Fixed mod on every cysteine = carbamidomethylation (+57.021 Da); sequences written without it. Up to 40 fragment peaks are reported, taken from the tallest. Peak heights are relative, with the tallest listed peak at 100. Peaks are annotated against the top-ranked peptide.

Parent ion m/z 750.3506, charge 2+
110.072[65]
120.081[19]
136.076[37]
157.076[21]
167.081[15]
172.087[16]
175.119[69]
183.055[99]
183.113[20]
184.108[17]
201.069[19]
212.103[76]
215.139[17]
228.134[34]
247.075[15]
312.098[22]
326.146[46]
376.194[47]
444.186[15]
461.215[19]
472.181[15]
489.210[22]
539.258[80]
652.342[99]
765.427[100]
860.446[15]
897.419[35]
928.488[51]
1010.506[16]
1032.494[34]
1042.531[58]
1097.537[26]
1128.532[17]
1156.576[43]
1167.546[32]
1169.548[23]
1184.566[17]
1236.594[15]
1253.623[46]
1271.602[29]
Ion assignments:
- y1, 175.119
- y3, 376.194
- y4, 539.258
- y5, 652.342
- y6, 765.427
- y7, 928.488
- y8, 1042.531
- y9, 1156.576
- y10, 1253.623
- b2, 247.075
- y10-17, 1236.594
- PN-28 internal, 184.108
- PN internal, 212.103
- PNN internal, 326.146
- PNNY internal, 489.210
- imm Y, 136.076
Candidate peptides:
1) MDPNNYLLYSNR, firm, 99%
Molecular formula: C65H98N18O21S
Monoisotopic mass: 1498.6875 Da
Mass error: -0.5 ppm
Matched intensity: 56%
Backbone bonds with an ion: 9 of 11
Observed mass: 1498.687 Da

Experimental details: The study covers Spodoptera frugiperda and Trichoplusia ni. Sample conditions: strain: Sf21; material: cells; extract: tryptic peptides, high pH reversed-phase prefractionated; method: MaxQuant Andromeda peak list, HCD FTMS. The proteins underwent trypsin digestion. Fragment m/z values are singly charged equivalents where a charge could be assigned, and as recorded otherwise.